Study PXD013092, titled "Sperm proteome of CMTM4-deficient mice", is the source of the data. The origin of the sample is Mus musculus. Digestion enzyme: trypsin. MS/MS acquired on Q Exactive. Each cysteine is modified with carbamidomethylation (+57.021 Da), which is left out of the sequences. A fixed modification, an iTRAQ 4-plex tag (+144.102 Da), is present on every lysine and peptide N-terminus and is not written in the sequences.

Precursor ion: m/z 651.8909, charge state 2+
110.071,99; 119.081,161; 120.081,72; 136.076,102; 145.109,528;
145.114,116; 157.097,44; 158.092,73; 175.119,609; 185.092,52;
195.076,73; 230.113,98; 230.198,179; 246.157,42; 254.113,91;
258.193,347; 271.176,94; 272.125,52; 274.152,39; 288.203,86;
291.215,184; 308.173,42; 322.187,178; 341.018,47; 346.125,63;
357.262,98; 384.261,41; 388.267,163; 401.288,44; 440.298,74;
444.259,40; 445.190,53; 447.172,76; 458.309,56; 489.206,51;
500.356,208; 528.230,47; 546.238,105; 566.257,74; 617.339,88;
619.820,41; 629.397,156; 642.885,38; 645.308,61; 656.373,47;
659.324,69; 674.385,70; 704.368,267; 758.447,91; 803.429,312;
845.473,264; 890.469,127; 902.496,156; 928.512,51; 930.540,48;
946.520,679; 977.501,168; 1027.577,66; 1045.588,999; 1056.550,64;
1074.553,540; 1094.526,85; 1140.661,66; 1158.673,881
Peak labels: 145.109: tag ion | 158.092: y1-NH3+ | 175.119: y1+ | 230.198: a1+ | 258.193: b1+ | 271.176: y2-NH3+ | 288.203: y2+ | 346.125: int SEE | 357.262: b2+ | 384.261: y3-NH3+ | 401.288: y3+ | 440.298: b3-H2O+ | 445.190: int SEEV | 447.172: int TSEE | 458.309: b3+ | 500.356: y4+ | 629.397: y5+ | 642.885: parent-H2O++ | 656.373: b5-H2O+ | 674.385: b5+ | 758.447: y6+ | 803.429: b6+ | 845.473: y7+ | 902.496: b7+ | 928.512: y8-H2O+ | 946.520: y8+ | 1027.577: y9-H2O+ | 1045.588: y9+
Top candidate: IVTSEEVIIR
ID confidence: 99%
Other candidates: none found
Modifications: only the fixed ones; Monoisotopic mass: 1301.7677 Da; Mass error: -0.3 ppm; Cleavages seen: 9 of 9; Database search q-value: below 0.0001; Source protein: Neuroplastin (Nptn, P97300); Location: 150-159; Species: Mus musculus; Neutral mass: 1301.767 Da; Residues the ladder does not order: none